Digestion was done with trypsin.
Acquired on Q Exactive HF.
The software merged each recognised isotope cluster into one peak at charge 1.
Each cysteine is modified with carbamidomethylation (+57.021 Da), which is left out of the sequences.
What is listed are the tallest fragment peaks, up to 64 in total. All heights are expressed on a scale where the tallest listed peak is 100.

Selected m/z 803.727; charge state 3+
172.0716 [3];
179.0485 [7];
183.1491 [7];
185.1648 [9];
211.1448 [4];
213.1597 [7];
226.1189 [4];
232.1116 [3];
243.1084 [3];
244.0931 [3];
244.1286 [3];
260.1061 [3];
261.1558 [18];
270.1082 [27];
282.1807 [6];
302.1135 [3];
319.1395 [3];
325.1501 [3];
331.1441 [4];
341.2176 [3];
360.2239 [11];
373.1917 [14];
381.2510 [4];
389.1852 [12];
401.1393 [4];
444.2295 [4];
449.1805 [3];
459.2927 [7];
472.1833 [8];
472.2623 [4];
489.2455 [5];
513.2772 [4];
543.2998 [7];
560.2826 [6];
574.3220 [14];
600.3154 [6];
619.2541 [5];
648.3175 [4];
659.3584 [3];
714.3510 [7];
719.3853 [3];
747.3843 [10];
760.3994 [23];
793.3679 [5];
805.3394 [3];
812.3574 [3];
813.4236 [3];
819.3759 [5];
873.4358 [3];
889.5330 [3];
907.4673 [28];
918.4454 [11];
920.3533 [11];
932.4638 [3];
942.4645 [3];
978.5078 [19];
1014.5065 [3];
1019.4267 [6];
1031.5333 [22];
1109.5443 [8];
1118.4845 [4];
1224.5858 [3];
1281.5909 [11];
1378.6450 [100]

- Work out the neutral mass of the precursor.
  Evaluating 3 × (m/z − 1.00728) gives 2408.159 Da.

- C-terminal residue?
  Lysine (K)

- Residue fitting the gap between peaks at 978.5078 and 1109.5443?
  Between the peaks lies a gap of 131.0365, matching methionine (M), for which the residue mass is 131.0405.

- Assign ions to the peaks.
  m/z 261.1558: y2
m/z 360.2239: y3
m/z 459.2927: y4
m/z 574.3220: y5
m/z 760.3994: y6
m/z 907.4673: y7
m/z 978.5078: y8
m/z 1109.5443: y9
m/z 1224.5858: y10
m/z 1281.5909: y11
m/z 1378.6450: y12
m/z 213.1597: b2
m/z 373.1917: b3
m/z 472.2623: b4
m/z 543.2998: b5
m/z 600.3154: b6
m/z 747.3843: b7
m/z 918.4454: b9
m/z 1031.5333: b10
m/z 244.1286: y2-NH3
m/z 1014.5065: b10-NH3
m/z 185.1648: a2
m/z 172.0716: GN internal
m/z 183.1491: LP-CO internal
m/z 211.1448: LP internal
m/z 232.1116: CV-CO internal
m/z 260.1061: CV internal
m/z 270.1082: PGD internal
m/z 302.1135: WD internal
m/z 319.1395: FGN internal
m/z 331.1441: CVA internal
m/z 444.2295: LCVA internal
m/z 449.1805: FWD internal
m/z 472.1833: PGDMA internal
m/z 619.2541: PGDMAF internal

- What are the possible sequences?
  VLCVAGFGNLPGDMAFWDVVNK
Chance of being right: 0.99

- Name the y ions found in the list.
  y2, y3, y4, y5, y6, y7, y8, y9, y10, y11 and y12.